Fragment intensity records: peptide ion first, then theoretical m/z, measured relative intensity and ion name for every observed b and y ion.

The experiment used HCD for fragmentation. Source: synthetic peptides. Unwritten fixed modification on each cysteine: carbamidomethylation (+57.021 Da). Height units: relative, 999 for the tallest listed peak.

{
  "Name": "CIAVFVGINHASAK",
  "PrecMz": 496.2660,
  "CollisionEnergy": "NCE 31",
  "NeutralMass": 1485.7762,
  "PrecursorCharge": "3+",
  "ions": [[147.113,226,"y1"],[218.150,44,"y2"],[274.122,395,"b2"],[305.182,64,"y3"],[314.164,29,"y6++"],[345.159,265,"b3"],[370.706,22,"y7++"],[376.219,121,"y4"],[399.217,220,"y8++"],[444.228,100,"b4"],[448.751,262,"y9++"],[513.278,158,"y5"],[522.285,444,"y10++"],[571.819,112,"y11++"],[607.338,152,"y12++"],[627.321,287,"y6"],[740.405,146,"y7"],[797.426,999,"y8"],[896.495,459,"y9"],[1043.563,312,"y10"]]
}

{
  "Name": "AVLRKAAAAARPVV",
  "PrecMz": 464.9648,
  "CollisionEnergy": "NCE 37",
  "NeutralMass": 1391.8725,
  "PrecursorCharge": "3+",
  "ions": [[118.086,55,"y1"],[171.113,150,"b2"],[217.155,11,"y2"],[284.197,9,"b3"],[284.700,20,"b5++"],[314.207,130,"y3"],[320.219,121,"b6++"],[355.737,56,"b7++"],[391.256,16,"b8++"],[426.774,8,"b9++"],[440.298,50,"b4"],[470.309,67,"y4"],[477.298,14,"y10++"],[541.346,326,"y5"],[555.349,76,"y11++"],[568.393,145,"b5"],[611.891,778,"y12++"],[612.383,999,"y6"],[638.404,22,"b13++"],[639.430,106,"b6"],[661.425,177,"y13++"],[683.420,379,"y7"],[710.467,72,"b7"],[754.457,164,"y8"],[781.504,21,"b8"],[825.494,59,"y9"],[852.541,5,"b9"],[923.578,5,"b10"],[953.589,49,"y10"]]
}

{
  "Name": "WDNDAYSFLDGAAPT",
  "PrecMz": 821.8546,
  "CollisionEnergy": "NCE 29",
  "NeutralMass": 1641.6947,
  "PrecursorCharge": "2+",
  "ions": [[120.066,19,"y1"],[217.118,999,"y2"],[288.155,96,"y3"],[302.114,13,"b2"],[531.183,20,"b4"],[602.221,27,"b5"],[644.325,27,"y7"],[765.284,27,"b6"],[999.384,30,"b8"],[1112.526,16,"y11"],[1355.554,16,"b12"]]
}

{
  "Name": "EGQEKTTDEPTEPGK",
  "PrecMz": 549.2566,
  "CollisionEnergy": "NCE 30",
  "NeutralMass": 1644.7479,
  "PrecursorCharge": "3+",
  "ions": [[147.113,145,"y1"],[187.071,51,"b2"],[204.134,88,"y2"],[301.187,783,"y3"],[314.669,937,"y6++"],[315.130,48,"b3"],[430.230,110,"y4"],[531.277,255,"y5"],[601.799,75,"y11++"],[628.330,999,"y6"],[666.320,111,"y12++"],[673.315,43,"b6"],[730.349,52,"y13++"],[750.328,51,"b14++"],[758.860,152,"y14++"],[872.400,221,"y8"]]
}

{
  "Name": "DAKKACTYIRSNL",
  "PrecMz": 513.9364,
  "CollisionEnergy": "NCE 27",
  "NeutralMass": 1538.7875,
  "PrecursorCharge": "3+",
  "ions": [[132.102,264,"y1"],[187.071,324,"b2"],[246.145,24,"y2"],[301.685,33,"y5++"],[337.668,94,"b6++"],[383.216,59,"y6++"],[388.192,71,"b7++"],[443.261,39,"b4"],[469.724,151,"b8++"],[489.278,411,"y4"],[513.755,495,"y8++"],[526.266,40,"b9++"],[602.362,999,"y5"],[604.316,69,"b10++"],[613.322,362,"y10++"],[647.832,211,"b11++"],[674.329,62,"b6"],[677.369,958,"y11++"],[704.854,554,"b12++"],[712.888,106,"y12++"],[765.425,557,"y6"],[775.377,40,"b7"],[866.473,215,"y7"],[1097.541,26,"y9"]]
}

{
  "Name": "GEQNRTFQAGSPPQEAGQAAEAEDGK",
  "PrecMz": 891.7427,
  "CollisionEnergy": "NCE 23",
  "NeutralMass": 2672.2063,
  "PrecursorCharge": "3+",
  "ions": [[204.134,26,"y2"],[319.161,26,"y3"],[519.241,43,"y5"],[585.274,34,"b5"],[588.773,35,"b11++"],[637.300,41,"b12++"],[648.284,44,"y6"],[686.322,20,"b6"],[700.818,24,"y14++"],[719.321,33,"y7"],[749.344,999,"y15++"],[749.855,570,"b14++"],[790.358,56,"y8"],[792.860,34,"y16++"],[814.377,57,"b15++"],[821.371,27,"y17++"],[849.895,71,"b16++"],[918.416,22,"y9"],[961.449,50,"b8"],[975.438,110,"y10"],[977.954,32,"b19++"],[1032.486,37,"b9"],[1046.475,71,"y11"],[1089.507,35,"b10"],[1175.517,41,"y12"],[1176.539,443,"b11"],[1400.629,126,"y14"],[1497.682,59,"y15"],[1498.703,39,"b14"]]
}

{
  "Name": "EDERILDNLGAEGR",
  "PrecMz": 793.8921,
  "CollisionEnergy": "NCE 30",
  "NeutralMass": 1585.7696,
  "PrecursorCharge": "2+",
  "ions": [[175.119,42,"y1"],[232.140,93,"y2"],[489.242,18,"y5"],[530.221,24,"b4"],[578.286,10,"b10++"],[602.326,15,"y6"],[607.336,73,"y11++"],[643.305,10,"b5"],[671.857,999,"y12++"],[716.369,220,"y7"],[729.371,64,"y13++"],[831.396,26,"y8"],[871.416,147,"b7"],[944.480,44,"y9"],[985.458,15,"b8"],[1057.564,50,"y10"],[1098.543,21,"b9"],[1355.644,38,"b12"],[1412.665,10,"b13"]]
}